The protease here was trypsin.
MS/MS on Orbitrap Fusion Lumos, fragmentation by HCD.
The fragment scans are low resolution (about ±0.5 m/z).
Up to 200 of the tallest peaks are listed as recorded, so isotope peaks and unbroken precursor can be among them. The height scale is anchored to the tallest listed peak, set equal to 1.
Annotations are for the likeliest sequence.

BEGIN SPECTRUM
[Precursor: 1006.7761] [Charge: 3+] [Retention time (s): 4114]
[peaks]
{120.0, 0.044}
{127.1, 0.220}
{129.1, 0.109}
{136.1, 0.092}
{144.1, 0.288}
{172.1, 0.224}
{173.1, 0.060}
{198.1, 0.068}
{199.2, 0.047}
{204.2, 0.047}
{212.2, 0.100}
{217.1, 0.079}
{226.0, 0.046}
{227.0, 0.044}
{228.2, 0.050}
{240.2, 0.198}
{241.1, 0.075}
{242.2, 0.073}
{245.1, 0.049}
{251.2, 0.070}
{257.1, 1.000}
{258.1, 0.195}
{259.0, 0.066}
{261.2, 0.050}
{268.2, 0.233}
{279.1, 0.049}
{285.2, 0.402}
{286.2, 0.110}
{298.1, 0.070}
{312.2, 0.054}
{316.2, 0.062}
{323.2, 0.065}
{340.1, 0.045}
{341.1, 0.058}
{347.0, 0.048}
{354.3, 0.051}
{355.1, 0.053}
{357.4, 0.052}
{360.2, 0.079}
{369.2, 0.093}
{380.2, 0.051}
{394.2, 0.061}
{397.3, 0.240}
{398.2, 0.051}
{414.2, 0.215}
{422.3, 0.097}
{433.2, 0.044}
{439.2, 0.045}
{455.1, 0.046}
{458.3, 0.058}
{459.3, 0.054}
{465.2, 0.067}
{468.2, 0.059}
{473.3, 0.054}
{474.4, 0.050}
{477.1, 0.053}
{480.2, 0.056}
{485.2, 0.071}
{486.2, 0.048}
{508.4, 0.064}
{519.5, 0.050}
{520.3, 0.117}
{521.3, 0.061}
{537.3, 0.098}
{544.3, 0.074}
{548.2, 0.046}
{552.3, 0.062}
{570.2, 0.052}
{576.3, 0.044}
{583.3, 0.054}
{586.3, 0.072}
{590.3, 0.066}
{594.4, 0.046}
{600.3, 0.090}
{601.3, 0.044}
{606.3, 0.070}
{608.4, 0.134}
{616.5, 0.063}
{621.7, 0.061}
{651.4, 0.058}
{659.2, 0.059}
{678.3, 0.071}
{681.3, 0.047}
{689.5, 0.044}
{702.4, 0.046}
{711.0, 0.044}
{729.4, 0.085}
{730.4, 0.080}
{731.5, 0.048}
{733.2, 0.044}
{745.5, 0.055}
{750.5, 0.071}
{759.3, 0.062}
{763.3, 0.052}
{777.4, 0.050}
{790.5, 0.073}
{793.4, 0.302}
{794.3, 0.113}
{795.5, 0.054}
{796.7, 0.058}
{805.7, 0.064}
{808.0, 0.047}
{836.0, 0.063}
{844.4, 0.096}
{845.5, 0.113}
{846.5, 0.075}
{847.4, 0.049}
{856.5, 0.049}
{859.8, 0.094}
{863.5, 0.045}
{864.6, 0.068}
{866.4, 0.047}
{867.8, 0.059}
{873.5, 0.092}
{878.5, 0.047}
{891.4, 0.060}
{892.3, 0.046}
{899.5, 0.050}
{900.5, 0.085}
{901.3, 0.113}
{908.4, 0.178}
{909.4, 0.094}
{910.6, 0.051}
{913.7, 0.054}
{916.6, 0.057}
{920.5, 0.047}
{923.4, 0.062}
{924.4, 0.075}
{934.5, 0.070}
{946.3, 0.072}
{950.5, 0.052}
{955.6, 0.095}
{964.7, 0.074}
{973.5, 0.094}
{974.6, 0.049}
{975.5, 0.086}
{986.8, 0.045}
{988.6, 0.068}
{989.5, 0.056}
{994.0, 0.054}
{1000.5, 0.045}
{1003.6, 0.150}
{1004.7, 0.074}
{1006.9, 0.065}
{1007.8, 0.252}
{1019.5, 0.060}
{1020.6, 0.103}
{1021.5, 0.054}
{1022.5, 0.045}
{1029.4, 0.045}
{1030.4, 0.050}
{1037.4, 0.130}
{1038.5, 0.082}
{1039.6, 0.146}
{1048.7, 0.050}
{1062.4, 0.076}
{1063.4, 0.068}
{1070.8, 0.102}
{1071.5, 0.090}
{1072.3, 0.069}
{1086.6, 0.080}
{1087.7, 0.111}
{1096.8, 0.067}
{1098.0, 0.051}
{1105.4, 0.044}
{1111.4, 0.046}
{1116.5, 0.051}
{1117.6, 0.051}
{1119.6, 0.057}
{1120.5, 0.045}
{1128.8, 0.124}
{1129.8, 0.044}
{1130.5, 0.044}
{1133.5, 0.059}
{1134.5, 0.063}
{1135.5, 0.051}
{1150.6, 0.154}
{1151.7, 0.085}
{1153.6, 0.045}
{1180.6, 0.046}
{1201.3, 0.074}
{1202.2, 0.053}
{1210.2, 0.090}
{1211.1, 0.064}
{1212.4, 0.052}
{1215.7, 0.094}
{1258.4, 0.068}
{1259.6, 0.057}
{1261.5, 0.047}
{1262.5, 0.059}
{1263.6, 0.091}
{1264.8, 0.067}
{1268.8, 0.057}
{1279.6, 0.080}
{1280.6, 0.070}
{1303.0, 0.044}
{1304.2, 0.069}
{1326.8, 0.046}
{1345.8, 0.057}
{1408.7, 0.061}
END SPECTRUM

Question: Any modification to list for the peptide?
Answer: Yes. Reportable: carbamidomethylation on the N-terminus and oxidation on M23.

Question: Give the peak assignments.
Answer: y3 at 422.3, y4 at 537.3, y5 at 608.4, y7 at 793.4, y8 at 908.4, y9 at 1037.4, y10 at 1150.6, y11 at 1279.6, y12 at 1408.7, y17(2+) at 1020.6, y19(2+) at 1128.8, y20(2+) at 1210.2, y21(3+) at 845.5, b1 at 172.1, b2 at 285.2, b3 at 414.2, b5 at 600.3, b6 at 763.3, b7 at 878.5, y1-H2O at 129.1, y4-NH3 at 520.3, b2-NH3 at 268.2, a1 at 144.1, a2 or y2-H2O at 257.1, y7(2+) or b3-NH3 at 397.3, immonium Y at 136.1, b5 iso1 at 601.3, y7 iso1 at 794.3, y8 iso1 at 909.4, y9 iso1 at 1038.5, y10 iso1 at 1151.7, y11 iso1 at 1280.6

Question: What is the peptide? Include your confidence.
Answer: [Carbamidomethyl]-NLEADYDTLQENFEELEDGKADM[Oxidation]QK
Assignment confidence: 90%

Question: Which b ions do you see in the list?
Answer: b1, b2, b3, b5, b6 and b7.

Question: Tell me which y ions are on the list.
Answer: y3, y4, y5, y7, y8, y9, y10, y11, y12, y17, y19, y20 and y21.

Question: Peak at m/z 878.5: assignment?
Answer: m/z 878.5: b7, the first 7 residues (NLEADYD), charge 1+.

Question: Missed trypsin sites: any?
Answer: Cleavage was missed after K20, for a total of 1.